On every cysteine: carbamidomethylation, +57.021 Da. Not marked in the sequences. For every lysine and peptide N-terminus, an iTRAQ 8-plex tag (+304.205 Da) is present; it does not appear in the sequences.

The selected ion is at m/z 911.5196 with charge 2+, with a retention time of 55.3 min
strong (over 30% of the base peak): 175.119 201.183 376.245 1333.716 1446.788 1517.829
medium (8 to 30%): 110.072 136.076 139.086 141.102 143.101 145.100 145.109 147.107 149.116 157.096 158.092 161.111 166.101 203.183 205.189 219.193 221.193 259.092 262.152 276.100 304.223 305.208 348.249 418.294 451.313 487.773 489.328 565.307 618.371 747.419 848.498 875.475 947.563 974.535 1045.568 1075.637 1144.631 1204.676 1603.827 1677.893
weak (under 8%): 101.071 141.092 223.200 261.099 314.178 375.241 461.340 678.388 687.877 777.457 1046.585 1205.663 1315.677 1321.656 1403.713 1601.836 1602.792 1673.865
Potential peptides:
* AIEEQVAVIYAGVR [secure]
Mods: only the fixed ones | Chemical formula: C75[13C]7H136N21[15N]O24 | Backbone bonds with an ion: 10 of 13
Annotation:
b1	376.245
y1	175.119
y12	1333.716
y13	1446.788
b2	489.328
y8	848.498
int EE	259.092
y11	1204.676
b4	747.419
y10	1075.637
b5	875.475
imm. Y	136.076
b3	618.371
b7	1045.568
y9	947.563
a1	348.249
b8	1144.631
y5	565.307
b6	974.535
y1-17	158.092
int GV	157.096
y6	678.388
a2	461.340
y7	777.457
imm. Q	101.071
y12-18	1315.677
y3-17	314.178

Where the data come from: Proteins were subjected to digestion with trypsin. The mass spectrometer used for acquisition was Q Exactive.